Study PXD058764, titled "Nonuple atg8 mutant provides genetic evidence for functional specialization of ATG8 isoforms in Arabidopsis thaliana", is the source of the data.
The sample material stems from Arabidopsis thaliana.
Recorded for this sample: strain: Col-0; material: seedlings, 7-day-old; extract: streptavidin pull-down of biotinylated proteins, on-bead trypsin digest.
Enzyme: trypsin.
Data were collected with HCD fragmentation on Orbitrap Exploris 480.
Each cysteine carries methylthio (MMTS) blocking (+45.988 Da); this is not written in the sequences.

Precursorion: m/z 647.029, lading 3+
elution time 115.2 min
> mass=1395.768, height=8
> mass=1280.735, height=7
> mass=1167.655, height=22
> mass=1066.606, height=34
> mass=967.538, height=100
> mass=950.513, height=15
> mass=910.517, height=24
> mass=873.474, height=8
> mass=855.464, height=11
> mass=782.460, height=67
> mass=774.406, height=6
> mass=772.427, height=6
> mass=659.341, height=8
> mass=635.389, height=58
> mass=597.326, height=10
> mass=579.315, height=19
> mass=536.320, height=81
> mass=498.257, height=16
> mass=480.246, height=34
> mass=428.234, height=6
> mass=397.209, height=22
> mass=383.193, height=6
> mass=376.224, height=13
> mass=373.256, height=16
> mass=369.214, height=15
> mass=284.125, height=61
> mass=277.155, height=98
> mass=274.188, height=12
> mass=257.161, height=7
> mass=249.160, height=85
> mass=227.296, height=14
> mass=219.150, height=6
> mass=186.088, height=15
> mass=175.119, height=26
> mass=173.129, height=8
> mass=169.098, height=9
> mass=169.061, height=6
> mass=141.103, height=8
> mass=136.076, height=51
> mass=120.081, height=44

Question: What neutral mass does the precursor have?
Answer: 1938.065 Da, obtained as 3 × (m/z − 1.00728).

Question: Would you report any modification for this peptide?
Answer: No.

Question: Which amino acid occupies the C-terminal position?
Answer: Arginine (R)

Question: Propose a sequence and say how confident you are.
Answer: YLVPADLTVGQFVYVVR (0.99)

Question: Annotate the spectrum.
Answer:
immonium F 120.081
immonium Y 136.076
internal PA-CO 141.103
internal PA 169.098
y1 175.119
internal GQ 186.088
a2 249.160
y2-NH3 257.161
y2 274.188
b2 277.155
internal PAD 284.125
y3 373.256
b3 376.224
internal VPAD 383.193
internal PADL 397.209
internal PADLT 498.257
y4 536.320
internal PADLTV 597.326
y5 635.389
b6 659.341
b7 772.427
y6 782.460
b8-H2O 855.464
b8 873.474
y7 910.517
y8-NH3 950.513
y8 967.538
y9 1066.606
y10 1167.655
y11 1280.735
y12 1395.768

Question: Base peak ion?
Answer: The ion observed at m/z 967.538 is y8. It represents the last 8 residues (GQFVYVVR), charge 1+.

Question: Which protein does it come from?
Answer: Autophagy-related protein 8c (ATG8C, Q8S927), residues 50 to 66 (not unique: other genes encoding it, 4).

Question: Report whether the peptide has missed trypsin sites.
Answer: Zero missed sites.